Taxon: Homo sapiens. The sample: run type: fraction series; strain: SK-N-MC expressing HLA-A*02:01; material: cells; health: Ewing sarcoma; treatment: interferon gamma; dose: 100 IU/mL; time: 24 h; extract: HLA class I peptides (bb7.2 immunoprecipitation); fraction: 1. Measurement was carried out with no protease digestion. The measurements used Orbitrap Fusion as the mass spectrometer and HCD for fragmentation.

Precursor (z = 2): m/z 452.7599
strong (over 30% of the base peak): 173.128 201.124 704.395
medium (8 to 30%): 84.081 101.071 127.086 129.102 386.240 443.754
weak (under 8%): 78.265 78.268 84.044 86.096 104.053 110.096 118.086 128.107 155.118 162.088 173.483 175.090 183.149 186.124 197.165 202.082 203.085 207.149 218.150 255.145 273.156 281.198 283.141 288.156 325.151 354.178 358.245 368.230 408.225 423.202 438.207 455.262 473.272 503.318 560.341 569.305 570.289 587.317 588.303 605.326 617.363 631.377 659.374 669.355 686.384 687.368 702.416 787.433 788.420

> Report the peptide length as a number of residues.
It contains 9 residues.

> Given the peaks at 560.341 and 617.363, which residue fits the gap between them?
The two peaks differ by 57.022; this matches glycine (G), residue mass 57.021.

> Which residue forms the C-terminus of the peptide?
Valine, V.

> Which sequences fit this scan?
TVSGKLSNV (99%)

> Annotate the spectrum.
118.086: y1
560.341: y5
617.363: y6
704.395: y7
201.124: b2
288.156: b3
473.272: b5
787.433: b8
686.384: y7-H2O
687.368: y7-NH3
455.262: b5-H2O
173.128: a2
443.754: precursor-H2O^2
186.124: int GK
202.082: int SN
255.145: int SGK-H2O
273.156: int SGK
386.240: int SGKL
84.081: imm(K-NH3)
86.096: imm(L/I)

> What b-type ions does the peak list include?
b2, b3, b5 and b8.